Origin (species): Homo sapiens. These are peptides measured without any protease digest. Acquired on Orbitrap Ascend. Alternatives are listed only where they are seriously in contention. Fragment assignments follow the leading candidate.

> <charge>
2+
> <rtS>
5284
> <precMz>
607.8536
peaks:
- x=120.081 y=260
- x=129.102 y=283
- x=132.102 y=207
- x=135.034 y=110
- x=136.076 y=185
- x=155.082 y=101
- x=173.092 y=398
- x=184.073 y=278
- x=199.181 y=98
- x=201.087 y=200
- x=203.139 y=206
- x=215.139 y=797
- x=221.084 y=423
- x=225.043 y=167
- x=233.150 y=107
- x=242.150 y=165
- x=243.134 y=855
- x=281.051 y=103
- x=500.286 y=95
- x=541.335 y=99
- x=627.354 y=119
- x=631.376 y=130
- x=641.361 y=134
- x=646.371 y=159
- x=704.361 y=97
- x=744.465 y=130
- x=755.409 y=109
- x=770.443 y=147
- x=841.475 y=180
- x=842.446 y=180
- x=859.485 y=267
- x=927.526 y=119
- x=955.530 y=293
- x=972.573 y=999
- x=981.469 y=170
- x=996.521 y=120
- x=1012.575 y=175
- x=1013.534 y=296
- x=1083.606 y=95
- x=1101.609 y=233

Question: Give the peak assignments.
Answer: y1 132.102 | y2 203.139 | y6 631.376 | y7 744.465 | y8 859.485 | y9 972.573 | y10 1101.609 | b2 243.134 | b9 1012.575 | b10 1083.606 | y8-18 841.475 | a2 215.139 | int(AT-18) 155.082 | int(AT) 173.092

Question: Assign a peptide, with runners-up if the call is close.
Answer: IELDLKATQAL 0.99

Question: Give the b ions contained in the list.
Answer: b2, b9 and b10.

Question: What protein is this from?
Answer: Eukaryotic initiation factor 4A-I (EIF4A1, P60842), residues 94 to 104.